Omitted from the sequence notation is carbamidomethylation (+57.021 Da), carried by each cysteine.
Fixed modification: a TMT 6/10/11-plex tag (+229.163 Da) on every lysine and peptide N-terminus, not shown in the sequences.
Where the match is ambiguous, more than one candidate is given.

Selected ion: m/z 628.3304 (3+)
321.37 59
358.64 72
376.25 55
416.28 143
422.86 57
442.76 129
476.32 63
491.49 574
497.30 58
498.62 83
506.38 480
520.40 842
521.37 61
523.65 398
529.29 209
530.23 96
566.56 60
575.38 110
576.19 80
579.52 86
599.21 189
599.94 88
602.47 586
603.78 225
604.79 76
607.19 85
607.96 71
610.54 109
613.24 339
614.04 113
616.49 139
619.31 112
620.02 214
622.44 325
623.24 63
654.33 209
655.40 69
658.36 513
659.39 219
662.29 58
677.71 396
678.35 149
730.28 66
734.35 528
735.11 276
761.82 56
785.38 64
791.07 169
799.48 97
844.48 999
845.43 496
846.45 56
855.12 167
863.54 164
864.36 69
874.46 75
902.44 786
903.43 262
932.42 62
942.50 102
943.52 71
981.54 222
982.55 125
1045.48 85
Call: NMTTGPAHWELLQR
Conf.: firm
Modifications: only the fixed ones
Chemical formula: C80[13C]4H132N23[15N]O23S
Mass error: -1.5 ppm
Bond coverage: 10 of 13
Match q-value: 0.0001
Organism: Rattus norvegicus
Order not shown by the fragments: N1-T3, P6-A7
Peak assignments: {"y(3)+": 416.28, "y(4)+": 529.29, "y(5)+": 658.36, "y(6)+": 844.48, "y(6)++": 422.86, "y(7)+": 981.54, "y(7)++": 491.49, "y(9)++": 575.38, "y(10)++": 603.78, "y(11)++": 654.33, "b(7)+": 902.44, "b(8)++": 520.40, "b(9)++": 613.24, "b(10)++": 677.71, "b(12)++": 791.07, "b(13)++": 855.12, "b(7)-H2O++": 442.76, "b(5)+ or b(11)++": 734.35, "precursor-H2O+++": 622.44, "y(4)+ M+1": 530.23, "y(5)+ M+1": 659.39, "y(6)+ M+1": 845.43, "b(7)+ M+1": 903.43, "y(7)+ M+1": 982.55}

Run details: The specimen is from Rattus norvegicus. Sample details: strain: Han Wistar (RjHan:WI); time: 12 weeks on diet; diet: CDAA and CSAA animals mixed in one TMT plex. Digest: trypsin. The instrument was Orbitrap Fusion Lumos, and the fragmentation method was CID. MS2 resolution: low (0.5 m/z tolerance).